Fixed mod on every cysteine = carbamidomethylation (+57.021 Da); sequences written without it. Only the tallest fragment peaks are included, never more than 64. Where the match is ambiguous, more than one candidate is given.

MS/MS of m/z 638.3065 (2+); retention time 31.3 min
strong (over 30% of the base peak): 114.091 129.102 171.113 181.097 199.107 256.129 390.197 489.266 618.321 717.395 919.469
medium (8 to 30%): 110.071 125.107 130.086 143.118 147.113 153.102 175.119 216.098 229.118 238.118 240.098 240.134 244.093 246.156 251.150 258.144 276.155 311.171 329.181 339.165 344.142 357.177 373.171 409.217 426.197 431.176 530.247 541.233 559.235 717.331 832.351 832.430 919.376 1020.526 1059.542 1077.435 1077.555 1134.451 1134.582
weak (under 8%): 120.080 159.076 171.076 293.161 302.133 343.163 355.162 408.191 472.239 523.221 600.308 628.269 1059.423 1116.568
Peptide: [Acetyl]-VGGTSDVEVNEK
Match confidence: high
Modified residues: acetylation on the N-terminus
Calculated mass: 1274.5990 Da
Precursor mass error: -0.5 ppm
Explained intensity: 60%
Bonds covered: 8 of 11
Protein match: 60 kDa heat shock protein, mitochondrial (HSPD1, P10809)
Location: 406-417
Organism: Homo sapiens
Observed mass: 1274.598 Da
What each peak is: 147.113 = y1; 276.155 = y2; 390.197 = y3; 489.266 = y4; 199.107 = b2; 256.129 = b3; 357.177 = b4; 559.235 = b6; 129.102 = y1-H2O; 130.086 = y1-NH3; 258.144 = y2-H2O; 373.171 = y3-NH3; 472.239 = y4-NH3; 408.191 = y7-NH3++; 530.247 = y10-H2O++; 181.097 = b2-H2O; 238.118 = b3-H2O; 339.165 = b4-H2O; 426.197 = b5-H2O; 114.091 = a1; 171.113 = a2; 329.181 = a4; 159.076 = internal GT; 216.098 = internal GGT; 229.118 = internal VE; 244.093 = internal NE; 302.133 = internal SDV; 343.163 = internal EVN; 344.142 = internal DVE; 431.176 = internal SDVE

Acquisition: Organism(s): Homo sapiens. The sample: clinical group: histologically normal; time: adult; material: adrenal gland; extract: SDS-PAGE gel protein fractionation; method: gel fractionation, LTQ Orbitrap Elite; fraction: 13. Enzyme: trypsin. Peptide fragmentation: HCD.